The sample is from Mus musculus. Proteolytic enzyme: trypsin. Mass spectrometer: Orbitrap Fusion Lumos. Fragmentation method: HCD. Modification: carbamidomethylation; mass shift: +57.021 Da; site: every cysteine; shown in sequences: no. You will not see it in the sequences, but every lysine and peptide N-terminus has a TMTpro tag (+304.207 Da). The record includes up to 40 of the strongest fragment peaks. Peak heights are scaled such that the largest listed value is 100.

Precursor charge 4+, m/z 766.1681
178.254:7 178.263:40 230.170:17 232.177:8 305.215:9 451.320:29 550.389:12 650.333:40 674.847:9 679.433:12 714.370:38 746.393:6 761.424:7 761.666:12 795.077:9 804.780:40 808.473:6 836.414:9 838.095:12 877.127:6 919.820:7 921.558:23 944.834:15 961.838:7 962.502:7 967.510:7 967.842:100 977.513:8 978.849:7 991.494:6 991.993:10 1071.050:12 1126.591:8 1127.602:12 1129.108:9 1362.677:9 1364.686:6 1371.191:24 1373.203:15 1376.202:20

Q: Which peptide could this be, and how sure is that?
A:
- ETDWVRQEMNKDLEEVK (99%)

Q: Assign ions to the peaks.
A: cleaved tag at 305.215, y1 at 451.320, y2 at 550.389, b3 at 650.333, b8(2+) at 674.847, y3 at 679.433, b12(3+) at 714.370, parent-H2O(4+) at 761.666, b14(3+) at 795.077, y14(3+) at 804.780, y4 at 808.473, b4 at 836.414, b15(3+) at 838.095, y5 at 921.558, b12(2+) at 1071.050, b13(2+) at 1127.602